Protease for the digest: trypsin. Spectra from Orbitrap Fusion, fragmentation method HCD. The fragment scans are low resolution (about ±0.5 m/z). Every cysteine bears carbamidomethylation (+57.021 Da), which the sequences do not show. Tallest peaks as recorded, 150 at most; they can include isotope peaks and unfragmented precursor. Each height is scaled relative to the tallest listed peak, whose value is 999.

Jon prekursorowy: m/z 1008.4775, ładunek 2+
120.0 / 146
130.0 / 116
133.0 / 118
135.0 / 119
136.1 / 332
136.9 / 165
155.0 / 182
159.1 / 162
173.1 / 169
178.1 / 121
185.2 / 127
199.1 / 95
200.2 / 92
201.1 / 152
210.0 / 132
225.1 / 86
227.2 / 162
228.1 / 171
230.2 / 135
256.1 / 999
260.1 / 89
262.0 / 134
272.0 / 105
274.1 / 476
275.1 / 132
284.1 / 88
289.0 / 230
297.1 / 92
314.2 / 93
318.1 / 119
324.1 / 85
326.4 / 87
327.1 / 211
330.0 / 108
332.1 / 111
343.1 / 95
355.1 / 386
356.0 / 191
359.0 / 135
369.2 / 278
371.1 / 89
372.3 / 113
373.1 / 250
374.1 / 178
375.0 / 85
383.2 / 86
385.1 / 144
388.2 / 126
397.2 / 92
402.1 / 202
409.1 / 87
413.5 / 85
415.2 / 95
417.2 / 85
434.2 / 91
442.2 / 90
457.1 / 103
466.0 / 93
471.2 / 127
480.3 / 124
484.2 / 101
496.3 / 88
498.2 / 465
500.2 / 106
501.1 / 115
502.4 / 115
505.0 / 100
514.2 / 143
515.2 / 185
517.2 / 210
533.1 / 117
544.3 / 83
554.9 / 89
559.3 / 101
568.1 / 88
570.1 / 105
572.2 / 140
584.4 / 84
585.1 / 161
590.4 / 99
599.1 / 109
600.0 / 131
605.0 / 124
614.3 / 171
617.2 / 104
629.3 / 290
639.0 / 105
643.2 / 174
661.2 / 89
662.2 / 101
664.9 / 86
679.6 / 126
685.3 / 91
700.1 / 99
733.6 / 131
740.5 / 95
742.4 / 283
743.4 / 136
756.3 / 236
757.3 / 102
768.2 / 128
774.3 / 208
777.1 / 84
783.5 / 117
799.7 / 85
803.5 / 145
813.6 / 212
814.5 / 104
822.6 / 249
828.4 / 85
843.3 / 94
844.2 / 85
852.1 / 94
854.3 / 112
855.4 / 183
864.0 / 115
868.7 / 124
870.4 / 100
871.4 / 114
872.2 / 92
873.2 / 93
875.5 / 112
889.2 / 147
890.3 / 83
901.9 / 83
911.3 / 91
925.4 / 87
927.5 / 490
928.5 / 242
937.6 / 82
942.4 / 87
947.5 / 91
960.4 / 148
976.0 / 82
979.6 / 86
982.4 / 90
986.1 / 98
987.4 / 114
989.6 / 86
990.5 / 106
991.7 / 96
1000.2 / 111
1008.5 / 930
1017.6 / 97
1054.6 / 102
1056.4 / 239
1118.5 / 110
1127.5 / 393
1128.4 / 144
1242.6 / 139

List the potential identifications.
DGTVCQLDAEGQLMEITK[Label:13C(6)15N(2)] - almost certain

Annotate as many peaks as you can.
y2 or b3-H2O = 256.1; y8 = 927.5; b3 = 274.1; y4 = 498.2; y10 = 1127.5; b4-H2O = 355.1; y5 = 629.3; y6 = 742.4; y3 = 369.2; b4 = 373.1; y8 iso1 = 928.5; y9 = 1056.4; b7-H2O = 756.3; b7 = 774.3; b5-H2O = 515.2; b2-H2O or y1 = 155.0; b2 = 173.1; b9 = 960.4; y11 = 1242.6; y6 iso1 = 743.4; y4-H2O = 480.3; b5 = 533.1; y7 = 870.4; b6 = 661.2; b9-H2O = 942.4

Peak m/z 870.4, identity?
m/z 870.4 is assigned as y7, that is, the last 7 residues (QLMEITK), charge 1+.

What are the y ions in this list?
y3, y4, y5, y6, y7, y8, y9, y10 and y11.